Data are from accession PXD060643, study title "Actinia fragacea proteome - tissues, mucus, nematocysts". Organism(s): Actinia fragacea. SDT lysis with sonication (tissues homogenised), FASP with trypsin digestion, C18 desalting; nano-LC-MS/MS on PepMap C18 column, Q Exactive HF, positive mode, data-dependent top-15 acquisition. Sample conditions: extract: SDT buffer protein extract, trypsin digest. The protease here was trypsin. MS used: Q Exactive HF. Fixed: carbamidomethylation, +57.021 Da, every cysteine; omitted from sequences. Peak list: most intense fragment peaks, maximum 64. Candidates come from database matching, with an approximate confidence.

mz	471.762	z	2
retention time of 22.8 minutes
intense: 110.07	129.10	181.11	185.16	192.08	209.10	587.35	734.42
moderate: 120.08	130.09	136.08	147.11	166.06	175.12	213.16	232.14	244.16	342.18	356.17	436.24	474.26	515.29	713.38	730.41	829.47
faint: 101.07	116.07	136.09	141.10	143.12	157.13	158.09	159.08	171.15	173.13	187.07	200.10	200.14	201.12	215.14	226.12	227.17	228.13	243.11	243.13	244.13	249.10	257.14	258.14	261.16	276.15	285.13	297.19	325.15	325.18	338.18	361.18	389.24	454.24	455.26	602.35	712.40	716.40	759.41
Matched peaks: 175.12 [y1]; 232.14 [y2]; 361.18 [y3]; 474.26 [y4]; 587.35 [y5]; 734.42 [y6]; 436.24 [y7^2]; 209.10 [b2]; 356.17 [b3]; 158.09 [y1-17]; 716.40 [y6-18]; 181.11 [a2]; 159.08 [int EG-28]; 187.07 [int EG]; 215.14 [int LE-28]; 227.17 [int IL]; 243.13 [int LE]; 257.14 [int HF-28]; 261.16 [int FI]; 285.13 [int HF]; 110.07 [H immonium]; 120.08 [F immonium]
Proposed peptide: AHFILEGR - 99%
PTMs: none
Theoretical neutral mass: 941.5083 Da
Bonds covered: 7 of 7
Protein: Serine/threonine-protein phosphatase (LOC116299393, A0A6P8ID42)
Residues: 45-52
Order taken from the database: none